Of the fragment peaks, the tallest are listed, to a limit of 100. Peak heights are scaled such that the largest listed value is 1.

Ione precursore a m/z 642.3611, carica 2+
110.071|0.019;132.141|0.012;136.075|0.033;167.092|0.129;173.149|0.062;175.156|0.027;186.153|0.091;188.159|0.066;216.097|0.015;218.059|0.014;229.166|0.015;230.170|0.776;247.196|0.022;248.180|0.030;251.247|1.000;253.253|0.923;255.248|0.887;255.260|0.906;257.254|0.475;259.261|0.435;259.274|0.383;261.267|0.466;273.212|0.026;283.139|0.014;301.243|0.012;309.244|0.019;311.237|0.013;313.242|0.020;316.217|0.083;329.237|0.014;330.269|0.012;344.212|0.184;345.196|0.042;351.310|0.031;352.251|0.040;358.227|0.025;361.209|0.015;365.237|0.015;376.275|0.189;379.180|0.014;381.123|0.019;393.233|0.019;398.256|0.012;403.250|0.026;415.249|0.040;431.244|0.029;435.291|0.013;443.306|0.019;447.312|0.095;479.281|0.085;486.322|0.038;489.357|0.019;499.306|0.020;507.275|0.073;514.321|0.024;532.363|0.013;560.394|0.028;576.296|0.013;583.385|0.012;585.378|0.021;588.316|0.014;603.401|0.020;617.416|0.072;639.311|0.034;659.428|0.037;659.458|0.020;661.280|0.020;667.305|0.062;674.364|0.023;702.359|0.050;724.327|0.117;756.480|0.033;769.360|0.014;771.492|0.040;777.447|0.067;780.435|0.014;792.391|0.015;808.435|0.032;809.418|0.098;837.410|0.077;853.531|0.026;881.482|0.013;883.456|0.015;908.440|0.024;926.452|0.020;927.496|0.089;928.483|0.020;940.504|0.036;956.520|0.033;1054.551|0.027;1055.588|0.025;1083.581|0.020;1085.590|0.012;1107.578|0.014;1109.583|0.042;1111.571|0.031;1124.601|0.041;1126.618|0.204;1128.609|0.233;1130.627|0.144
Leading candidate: (tmt)-NYC(cam)GLAK(tmt)
ID confidence: very likely, 90%
Modifications: a TMT 6/10/11-plex tag on the N-terminus, carbamidomethylation on C3 and a TMT 6/10/11-plex tag on K7
Formula: C51[13C]8H96N12[15N]2O15S
Calculated mass: 1282.7109 Da
Error: -2.6 ppm
Bonds covered: 6 of 6
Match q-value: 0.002
Organism: Mytilus galloprovincialis
Observed mass: 1282.708 Da
Peak identities: 136.075: immonium Y; 230.170: intact tag; 316.217: a1; 344.212: b1; 376.275: y1; 447.312: y2; 479.281: a2; 507.275: b2; 560.394: y3; 617.416: y4; 639.311: a3; 667.305: b3; 724.327: b4; 777.447: y5; 809.418: a5; 837.410: b5; 908.440: b6; 940.504: y6

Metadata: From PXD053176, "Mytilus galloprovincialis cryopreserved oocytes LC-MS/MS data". The sample derives from Mytilus galloprovincialis. Sample conditions: material: oocytes; multiplexed conditions: seawater control, DMSO 1.5 M, ethylene glycol 1.5 M, each cryoprotectant with flash freezing or monitored slow freezing; fraction: 5. The proteins underwent trypsin digestion. Acquired on LTQ Orbitrap Elite.